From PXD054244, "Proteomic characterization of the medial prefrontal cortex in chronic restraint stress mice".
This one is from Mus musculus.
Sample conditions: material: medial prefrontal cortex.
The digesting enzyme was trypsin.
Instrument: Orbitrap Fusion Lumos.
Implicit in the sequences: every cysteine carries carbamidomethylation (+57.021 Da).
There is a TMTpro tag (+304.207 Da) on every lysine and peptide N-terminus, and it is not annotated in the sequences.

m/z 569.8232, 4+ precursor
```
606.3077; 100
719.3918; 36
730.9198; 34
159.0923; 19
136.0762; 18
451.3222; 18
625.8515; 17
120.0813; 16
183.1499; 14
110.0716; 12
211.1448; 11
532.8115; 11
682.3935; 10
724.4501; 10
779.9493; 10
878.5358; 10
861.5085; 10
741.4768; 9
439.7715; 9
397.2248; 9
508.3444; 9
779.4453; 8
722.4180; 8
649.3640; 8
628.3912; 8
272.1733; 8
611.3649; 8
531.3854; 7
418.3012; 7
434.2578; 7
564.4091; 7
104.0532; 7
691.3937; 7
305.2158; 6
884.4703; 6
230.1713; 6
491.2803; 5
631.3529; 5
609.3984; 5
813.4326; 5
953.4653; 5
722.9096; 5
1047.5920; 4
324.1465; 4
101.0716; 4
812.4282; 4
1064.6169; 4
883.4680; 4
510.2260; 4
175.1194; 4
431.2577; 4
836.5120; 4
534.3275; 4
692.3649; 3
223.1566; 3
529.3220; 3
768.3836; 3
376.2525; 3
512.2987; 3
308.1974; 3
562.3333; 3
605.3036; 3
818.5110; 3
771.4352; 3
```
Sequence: EGDLPPLWWHIVTRPR, 0.99
Mass error: +3.8 ppm; Share of listed intensity explained: 69%; Protein match: NADH dehydrogenase [ubiquinone] 1 beta subcomplex subunit 9 (Ndufb9, Q9CQJ8); Organism: Mus musculus; Precursor neutral mass: 2275.264 Da; Residues whose order the peaks leave open: T13-R14
Interpreted peaks: 110.0716 is immonium H | 159.0923 is immonium W | 175.1194 is y1 | 183.1499 is internal-LP-CO | 211.1448 is internal-LP | 272.1733 is y2 | 305.2158 is cleaved tag | 308.1974 is internal-LPP | 324.1465 is internal-WH | 397.2248 is internal-PLW | 431.2577 is y7-NH3²⁺ | 434.2578 is b1 | 439.7715 is y7²⁺ | 491.2803 is b2 | 510.2260 is internal-WWH | 512.2987 is y4-NH3 | 529.3220 is y4 | 532.8115 is y8²⁺ | 606.3077 is b3 | 611.3649 is y5-NH3 | 625.8515 is y9²⁺ | 628.3912 is y5 | 682.3935 is y10²⁺ | 691.3937 is a4 | 719.3918 is b4 | 724.4501 is y6-NH3 | 730.9198 is y11²⁺ | 741.4768 is y6 | 779.4453 is y12²⁺ | 779.9493 is y12²⁺ iso1 | 861.5085 is y7-NH3 | 878.5358 is y7 | 1047.5920 is y8-NH3 | 1064.6169 is y8